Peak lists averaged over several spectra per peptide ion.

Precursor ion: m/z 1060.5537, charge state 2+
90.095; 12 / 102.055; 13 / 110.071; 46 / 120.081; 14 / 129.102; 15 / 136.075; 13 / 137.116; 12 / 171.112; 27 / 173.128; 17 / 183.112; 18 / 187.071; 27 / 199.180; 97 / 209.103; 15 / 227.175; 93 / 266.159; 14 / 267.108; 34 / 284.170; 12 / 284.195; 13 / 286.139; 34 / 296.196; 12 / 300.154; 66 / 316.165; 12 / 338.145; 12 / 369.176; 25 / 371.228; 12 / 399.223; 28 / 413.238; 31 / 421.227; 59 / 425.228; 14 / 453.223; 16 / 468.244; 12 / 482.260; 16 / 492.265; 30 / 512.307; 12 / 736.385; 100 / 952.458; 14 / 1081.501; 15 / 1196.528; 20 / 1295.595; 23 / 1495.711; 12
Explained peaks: 102.055 imm E; 110.071 imm H; 120.081 imm F; 137.116 y1-H2O; 171.112 internal-IG; 187.071 internal-GE; 199.180 a2; 209.103 internal-AH; 227.175 b2; 266.159 y2-H2O; 267.108 internal-HE; 284.170 y2; 284.195 internal-LIG; 286.139 internal-GEV; 300.154 internal-IGE; 316.165 internal-PFA; 338.145 internal-AHE; 399.223 internal-IGEV; 413.238 internal-LIGE; 421.227 y3; 453.223 internal-PFAH; 492.265 y4; 736.385 y6; 952.458 y8; 1081.501 y9; 1196.528 y10; 1295.595 y11; 1495.711 y13
Candidates: {"ILIGEVTVVDESEPFAHEK[Label:13C(6)15N(2)]": "99%"}
PTMs: a heavy SILAC label on K19
Calculated mass: 2119.0928 Da
Bond coverage: 10 of 18
From protein: Bifunctional aldehyde-alcohol dehydrogenase AdhE (adhE, P0A9Q7)
Protein positions: 318-336
Protein's organism: Escherichia coli

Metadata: Species: Escherichia coli. Fragmentation was carried out by HCD.